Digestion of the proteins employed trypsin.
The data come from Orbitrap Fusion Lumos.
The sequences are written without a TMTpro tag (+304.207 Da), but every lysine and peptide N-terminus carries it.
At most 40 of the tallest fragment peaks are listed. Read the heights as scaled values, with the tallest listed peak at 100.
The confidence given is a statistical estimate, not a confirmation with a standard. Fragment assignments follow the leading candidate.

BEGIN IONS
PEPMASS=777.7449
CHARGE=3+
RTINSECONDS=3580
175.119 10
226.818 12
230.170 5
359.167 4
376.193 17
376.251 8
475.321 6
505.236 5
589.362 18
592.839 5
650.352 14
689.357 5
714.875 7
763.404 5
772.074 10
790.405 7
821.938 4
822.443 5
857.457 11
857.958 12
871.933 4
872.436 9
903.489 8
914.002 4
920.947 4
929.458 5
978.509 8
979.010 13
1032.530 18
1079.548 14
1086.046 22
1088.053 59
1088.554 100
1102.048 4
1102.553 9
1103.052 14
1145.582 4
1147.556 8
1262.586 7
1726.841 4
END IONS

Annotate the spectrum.
175.119 y_1, 359.167 y_3-NH3, 376.193 y_3, 376.251 b_1, 475.321 b_2, 505.236 y_4, 589.362 b_3, 592.839 b_8(2+), 650.352 b_9(2+), 689.357 y_6, 714.875 b_10(2+), 772.074 precursor-NH3(3+), 790.405 y_7, 821.938 b_12(2+), 822.443 b_12(2+)+i, 857.457 b_13(2+), 857.958 b_13(2+)+i, 871.933 y_15(2+), 872.436 y_15(2+)+i, 903.489 y_8, 914.002 b_14(2+), 1032.530 y_9, 1147.556 y_10, 1262.586 y_11

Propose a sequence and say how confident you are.
AVNPNIRDDELTAIESNR
Confidence: almost certain

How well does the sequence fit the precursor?
Using the theoretical m/z of 777.7456, one obtains an error of -1.0 ppm.

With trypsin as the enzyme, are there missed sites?
n = 1; after R7.

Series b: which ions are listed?
b1, b2, b3, b8, b9, b10, b12, b13 and b14.

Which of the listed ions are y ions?
y1, y3, y4, y6, y7, y8, y9, y10, y11 and y15.